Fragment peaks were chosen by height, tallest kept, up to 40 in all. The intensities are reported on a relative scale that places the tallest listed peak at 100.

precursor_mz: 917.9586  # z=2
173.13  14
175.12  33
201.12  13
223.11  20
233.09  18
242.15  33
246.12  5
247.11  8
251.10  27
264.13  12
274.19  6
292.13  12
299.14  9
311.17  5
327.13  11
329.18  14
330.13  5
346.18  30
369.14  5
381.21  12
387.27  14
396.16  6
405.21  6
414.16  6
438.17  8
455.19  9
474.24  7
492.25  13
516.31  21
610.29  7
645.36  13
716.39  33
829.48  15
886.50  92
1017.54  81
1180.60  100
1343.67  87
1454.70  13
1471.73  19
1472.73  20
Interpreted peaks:
mz,ion
175.12,y1 +R
274.19,y2 +V
387.27,y3 +L
516.31,y4 +E
645.36,y5 +E
716.39,y6 +A
829.48,y7 +L
886.50,y8 +G
1017.54,y9 +M
1180.60,y10 +Y
1343.67,y11 +Y
1471.73,y12 +Q
251.10,b2 +YS
492.25,b4 +LQ
1454.70,y12-NH3
233.09,b2-H2O
346.18,b3-H2O
474.24,b4-H2O
223.11,a2
173.13,int SL-CO
201.12,int SL
242.15,int LQ
264.13,int QY-CO
292.13,int QY
299.14,int YY-CO
311.17,int SLQ-H2O
327.13,int YY
329.18,int SLQ
330.13,int AEE
405.21,int LQY
455.19,int QYY
1472.73,y12 iso1
Interpretation: YSLQYYMGLAEELVR
ID confidence: 0.99
Monoisotopic mass: 1833.8971 Da
Mass error: +3.0 ppm
Intensity explained: 93%
Protein match: Pyruvate carboxylase, mitochondrial (PC, P11498)
Residues: 718-732
Order taken from the database: Y1-S2

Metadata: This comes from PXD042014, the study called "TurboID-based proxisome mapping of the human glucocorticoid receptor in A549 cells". The sample material stems from Homo sapiens. Recorded for this sample: strain: A549; material: cells; extract: streptavidin pull-down of biotinylated proteins. Digestion protease: trypsin. Mass spectrometer Q Exactive HF, fragmentation HCD.